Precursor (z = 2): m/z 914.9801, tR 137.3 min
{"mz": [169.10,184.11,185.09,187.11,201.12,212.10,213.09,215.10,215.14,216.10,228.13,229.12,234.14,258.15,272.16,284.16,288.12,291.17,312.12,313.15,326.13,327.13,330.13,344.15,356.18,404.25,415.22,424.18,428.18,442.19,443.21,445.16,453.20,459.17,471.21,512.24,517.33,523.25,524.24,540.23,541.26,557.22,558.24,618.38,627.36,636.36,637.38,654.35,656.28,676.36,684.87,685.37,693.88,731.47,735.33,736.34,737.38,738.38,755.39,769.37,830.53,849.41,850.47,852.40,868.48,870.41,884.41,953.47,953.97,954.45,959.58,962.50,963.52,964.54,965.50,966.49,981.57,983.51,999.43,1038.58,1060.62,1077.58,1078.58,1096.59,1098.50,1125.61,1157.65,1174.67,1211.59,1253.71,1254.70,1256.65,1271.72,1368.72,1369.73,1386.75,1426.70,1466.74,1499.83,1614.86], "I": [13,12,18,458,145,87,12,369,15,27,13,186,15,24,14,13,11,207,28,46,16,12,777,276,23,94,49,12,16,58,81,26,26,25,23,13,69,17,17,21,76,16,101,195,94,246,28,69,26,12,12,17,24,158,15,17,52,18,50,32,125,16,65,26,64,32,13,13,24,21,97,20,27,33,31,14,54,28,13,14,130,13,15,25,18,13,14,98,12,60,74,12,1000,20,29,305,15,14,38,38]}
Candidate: DVDLDPNTEVITLIGSK
Reliability: 99%
Elemental formula: C79H133N19O30
Explained intensity: 84%
Bond coverage: 14 of 16
Taxon: Aquifex aeolicus
Specificity: one end was not made by the enzyme
Order not fixed by the main ion series: D1-V2, S16-K17
Labelled peaks:
184.11 int PN-CO
185.09 int DP-CO
187.11 a2
201.12 int DL-CO
212.10 int PN
213.09 int DP
215.10 b2
215.14 int IT
229.12 int DL
234.14 y2
258.15 int IGS
291.17 y3
312.12 b3-H2O
313.15 int PNT
327.13 int DPN
330.13 b3
344.15 int DLD
404.25 y4
415.22 a4
428.18 int DPNT
442.19 int PNTE
443.21 b4
517.33 y5
540.23 b5-H2O
541.26 int PNTEV
558.24 b5
618.38 y6
627.36 y12-H2O++
636.36 y12++
654.35 int PNTEVI
684.87 y13-H2O++
685.37 y13-NH3++
693.88 y13++
731.47 y7
830.53 y8
959.58 y9
999.43 b9
1060.62 y10
1098.50 b10
1157.65 y11-NH3
1174.67 y11
1253.71 y12-H2O
1254.70 y12-NH3
1271.72 y12
1369.73 y13-NH3
1386.75 y13
1499.83 y14
1614.86 y15

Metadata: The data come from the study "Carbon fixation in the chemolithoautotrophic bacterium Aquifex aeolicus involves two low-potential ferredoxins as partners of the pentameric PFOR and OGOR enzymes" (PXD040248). In terms of species, the sample is from Aquifex aeolicus. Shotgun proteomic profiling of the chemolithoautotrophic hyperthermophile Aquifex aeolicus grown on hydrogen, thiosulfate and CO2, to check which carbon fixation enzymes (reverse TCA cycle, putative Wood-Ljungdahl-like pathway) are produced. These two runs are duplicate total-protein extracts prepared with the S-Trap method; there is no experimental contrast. Cleaved with trypsin. Which instrument and fragmentation? Q Exactive and HCD.